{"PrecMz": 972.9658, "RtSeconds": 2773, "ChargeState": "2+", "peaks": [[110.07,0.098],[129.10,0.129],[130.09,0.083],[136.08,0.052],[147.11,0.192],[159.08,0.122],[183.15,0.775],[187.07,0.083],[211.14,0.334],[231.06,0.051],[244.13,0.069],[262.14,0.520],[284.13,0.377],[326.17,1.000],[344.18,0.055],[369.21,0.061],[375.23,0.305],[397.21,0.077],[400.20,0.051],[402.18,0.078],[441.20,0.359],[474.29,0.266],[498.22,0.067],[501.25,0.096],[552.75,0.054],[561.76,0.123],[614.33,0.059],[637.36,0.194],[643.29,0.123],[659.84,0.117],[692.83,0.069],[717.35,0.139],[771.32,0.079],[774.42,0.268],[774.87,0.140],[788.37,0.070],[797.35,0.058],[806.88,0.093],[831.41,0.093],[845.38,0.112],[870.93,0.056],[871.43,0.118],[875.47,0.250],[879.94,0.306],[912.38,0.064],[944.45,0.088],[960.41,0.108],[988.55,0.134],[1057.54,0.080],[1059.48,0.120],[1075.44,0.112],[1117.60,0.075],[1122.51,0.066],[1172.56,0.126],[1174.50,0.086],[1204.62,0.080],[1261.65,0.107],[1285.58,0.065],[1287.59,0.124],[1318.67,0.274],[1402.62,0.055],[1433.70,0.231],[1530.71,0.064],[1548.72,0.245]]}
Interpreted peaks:
147.11,y1 +K
262.14,y2 +D
375.23,y3 +I
474.29,y4 +V
637.36,y5 +Y
774.42,y6 +H
875.47,y7 +T
988.55,y8 +I
1117.60,y9 +E
1204.62,y10 +S
1261.65,y11 +G
1318.67,y12 +G
659.84,y12 2+
1433.70,y13 +N[Deamidated]
717.35,y13 2+
1548.72,y14 +D
774.87,y14 2+
831.41,y15 2+ +L
879.94,y16 2+ +P
187.07,b2 +DA
284.13,b3 +P
397.21,b4 +L
129.10,y1-H2O
130.09,y1-NH3
244.13,y2-H2O
1530.71,y14-H2O
870.93,y16-H2O 2+
159.08,a2
369.21,a4
183.15,internal-PL-CO
211.14,internal-PL
231.06,internal-DN[Deamidated]
326.17,internal-PLD
344.18,internal-EIT
400.20,internal-HYV
402.18,internal-THY
441.20,internal-PLDN[Deamidated]
498.22,internal-PLDN[Deamidated]G
501.25,internal-THYV
110.07,H immonium
136.08,Y immonium
Top candidate: DAPLDN[Deamidated]GGSEITHYVIDK
Match probability: 99%
Modified residues: deamidation on N6; Mass error: +3.0 ppm; Backbone bonds with an ion: 16 of 17; Observed mass: 1943.917 Da; Order taken from the database: D1-A2

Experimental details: Taxon: Homo sapiens. Sample details: clinical group: histologically normal; time: adult; material: heart; extract: basic reversed-phase peptide fractionation; method: basic reversed-phase fractionation, LTQ Orbitrap Velos; fraction: 26. How were the ions fragmented? By HCD.